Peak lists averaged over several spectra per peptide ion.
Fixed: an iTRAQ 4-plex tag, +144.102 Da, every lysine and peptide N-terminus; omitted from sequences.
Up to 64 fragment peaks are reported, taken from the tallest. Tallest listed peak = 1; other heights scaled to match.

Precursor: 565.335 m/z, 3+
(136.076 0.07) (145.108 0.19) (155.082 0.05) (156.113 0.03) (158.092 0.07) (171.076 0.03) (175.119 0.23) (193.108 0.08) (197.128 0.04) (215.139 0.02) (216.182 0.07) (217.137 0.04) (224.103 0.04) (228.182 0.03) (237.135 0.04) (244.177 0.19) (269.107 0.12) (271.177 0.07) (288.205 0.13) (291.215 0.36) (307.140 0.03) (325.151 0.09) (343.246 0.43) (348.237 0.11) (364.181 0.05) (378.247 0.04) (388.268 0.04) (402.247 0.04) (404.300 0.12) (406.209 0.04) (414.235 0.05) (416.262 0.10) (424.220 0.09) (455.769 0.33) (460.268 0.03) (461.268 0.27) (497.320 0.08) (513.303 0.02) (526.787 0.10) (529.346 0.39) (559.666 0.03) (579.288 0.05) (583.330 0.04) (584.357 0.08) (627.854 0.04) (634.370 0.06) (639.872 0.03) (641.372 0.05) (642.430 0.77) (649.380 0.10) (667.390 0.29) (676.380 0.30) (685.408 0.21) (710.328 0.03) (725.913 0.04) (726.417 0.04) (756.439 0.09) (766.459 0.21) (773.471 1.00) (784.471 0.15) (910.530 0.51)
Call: VVPGSTVHMILQLR (99%)
Mods: only the fixed ones | Molecular formula: C73[13C]3H132N21[15N]O19S | Matched intensity: 78% | Bonds covered: 12 of 13 | Order taken from the database: T6-V7
Identified fragments:
(136.076 0.07)[unknown] (145.108 0.19)[tag ion] (155.082 0.05)[PG internal] (156.113 0.03)[unknown] (158.092 0.07)[y1-NH3] (171.076 0.03)[unknown] (175.119 0.23)[y1] (193.108 0.08)[unknown] (197.128 0.04)[VP internal] (215.139 0.02)[unknown] (216.182 0.07)[a1] (217.137 0.04)[unknown] (224.103 0.04)[unknown] (228.182 0.03)[unknown] (237.135 0.04)[VH internal] (244.177 0.19)[b1] (269.107 0.12)[HM internal] (271.177 0.07)[y2-NH3] (288.205 0.13)[y2] (291.215 0.36)[unknown] (307.140 0.03)[unknown] (325.151 0.09)[unknown] (343.246 0.43)[b2] (348.237 0.11)[unknown] (364.181 0.05)[unknown] (378.247 0.04)[unknown] (388.268 0.04)[unknown] (402.247 0.04)[unknown] (404.300 0.12)[unknown] (406.209 0.04)[unknown] (414.235 0.05)[unknown] (416.262 0.10)[y3] (424.220 0.09)[unknown] (455.769 0.33)[y7 2+] (460.268 0.03)[unknown] (461.268 0.27)[b8 2+] (497.320 0.08)[b4] (513.303 0.02)[unknown] (526.787 0.10)[b9 2+] (529.346 0.39)[y4] (559.666 0.03)[parent-NH3 3+] (579.288 0.05)[PGSTVH internal] (583.330 0.04)[b10 2+] (584.357 0.08)[b5] (627.854 0.04)[y11 2+] (634.370 0.06)[unknown] (639.872 0.03)[b11 2+] (641.372 0.05)[unknown] (642.430 0.77)[y5] (649.380 0.10)[unknown] (667.390 0.29)[b6-H2O] (676.380 0.30)[y12 2+] (685.408 0.21)[unknown] (710.328 0.03)[unknown] (725.913 0.04)[y13 2+] (726.417 0.04)[y13 2+ 13C] (756.439 0.09)[y6-NH3] (766.459 0.21)[b7-H2O] (773.471 1.00)[y6] (784.471 0.15)[b7] (910.530 0.51)[y7]

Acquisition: Taxon: Plasmodium falciparum. Peptide fragmentation: HCD.